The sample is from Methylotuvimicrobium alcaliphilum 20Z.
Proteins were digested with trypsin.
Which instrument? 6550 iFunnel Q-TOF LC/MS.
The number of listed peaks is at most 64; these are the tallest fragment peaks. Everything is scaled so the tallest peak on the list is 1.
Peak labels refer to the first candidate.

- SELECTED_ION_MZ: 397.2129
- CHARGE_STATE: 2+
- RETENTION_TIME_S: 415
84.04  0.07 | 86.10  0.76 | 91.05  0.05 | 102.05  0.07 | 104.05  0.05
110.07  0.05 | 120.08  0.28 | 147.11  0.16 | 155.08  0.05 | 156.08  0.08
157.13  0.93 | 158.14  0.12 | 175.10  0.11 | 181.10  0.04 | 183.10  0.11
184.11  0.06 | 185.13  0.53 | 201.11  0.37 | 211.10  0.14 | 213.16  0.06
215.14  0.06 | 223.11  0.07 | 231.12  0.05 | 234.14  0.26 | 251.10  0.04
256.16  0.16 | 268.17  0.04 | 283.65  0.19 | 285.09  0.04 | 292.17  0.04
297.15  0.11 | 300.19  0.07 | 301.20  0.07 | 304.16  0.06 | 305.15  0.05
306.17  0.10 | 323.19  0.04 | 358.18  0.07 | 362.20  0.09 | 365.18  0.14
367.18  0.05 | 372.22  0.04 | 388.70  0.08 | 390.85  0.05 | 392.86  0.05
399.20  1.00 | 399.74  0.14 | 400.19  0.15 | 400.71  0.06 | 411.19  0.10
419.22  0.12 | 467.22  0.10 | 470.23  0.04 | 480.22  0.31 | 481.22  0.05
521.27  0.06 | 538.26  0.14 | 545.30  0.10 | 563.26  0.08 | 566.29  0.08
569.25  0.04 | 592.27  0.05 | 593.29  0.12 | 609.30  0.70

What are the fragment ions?
* 304.16 = y2
* 467.22 = y3
* 538.26 = y4
* 609.30 = y5
* 305.15 = y5++
* 185.13 = b2
* 256.16 = b3
* 592.27 = y5-NH3
* 157.13 = a2
* 388.70 = p-NH3++
* 84.04 = E-H2O immonium
* 86.10 = L/I immonium
* 102.05 = E immonium
* 158.14 = a2 isotope

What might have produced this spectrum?
#1 AIAAYER, 0.95